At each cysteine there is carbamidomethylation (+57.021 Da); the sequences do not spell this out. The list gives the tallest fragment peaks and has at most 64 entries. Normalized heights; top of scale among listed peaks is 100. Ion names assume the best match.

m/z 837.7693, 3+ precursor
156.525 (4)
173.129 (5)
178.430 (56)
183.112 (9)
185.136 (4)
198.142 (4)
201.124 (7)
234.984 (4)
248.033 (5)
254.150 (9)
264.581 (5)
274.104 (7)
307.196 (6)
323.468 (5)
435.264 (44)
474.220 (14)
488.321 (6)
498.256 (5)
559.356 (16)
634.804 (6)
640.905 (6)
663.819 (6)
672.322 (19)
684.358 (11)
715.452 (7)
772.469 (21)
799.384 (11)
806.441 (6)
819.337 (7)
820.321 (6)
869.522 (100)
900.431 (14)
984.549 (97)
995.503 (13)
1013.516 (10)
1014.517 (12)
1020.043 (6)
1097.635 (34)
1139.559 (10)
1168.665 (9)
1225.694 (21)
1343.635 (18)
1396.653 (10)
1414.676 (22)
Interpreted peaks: 488.321 -> y4, 559.356 -> y5, 715.452 -> y7, 772.469 -> y8, 869.522 -> y9, 435.264 -> y9²⁺, 984.549 -> y10, 1097.635 -> y11, 1168.665 -> y12, 1225.694 -> y13, 806.441 -> y17²⁺, 201.124 -> b2, 474.220 -> b5, 684.358 -> b7, 799.384 -> b8, 900.431 -> b9, 1013.516 -> b10, 1343.635 -> b14, 1414.676 -> b15, 183.112 -> b2-H2O, 254.150 -> b3-H2O, 995.503 -> b10-H2O, 1139.559 -> b12-H2O, 1396.653 -> b15-H2O, 173.129 -> a2, 274.104 -> ASD internal, 1014.517 -> b10 M+1
Suggested sequence: VTASDPLDTLGSEGALS[Formyl]PGGVASLLR (prob. 0.90)
Mods: formylation on S17
Elemental formula: C107H179N29O40
Cleavages seen: 15 of 25
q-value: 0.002

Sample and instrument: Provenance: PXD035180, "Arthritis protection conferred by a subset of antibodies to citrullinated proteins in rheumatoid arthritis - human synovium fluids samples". Material from Homo sapiens was analysed. Sample conditions: material: synovial fluid, immunoprecipitated; clinical group: rheumatoid arthritis. Protease for the digest: trypsin. Fragmentation by HCD; spectra measured on Orbitrap Fusion Lumos.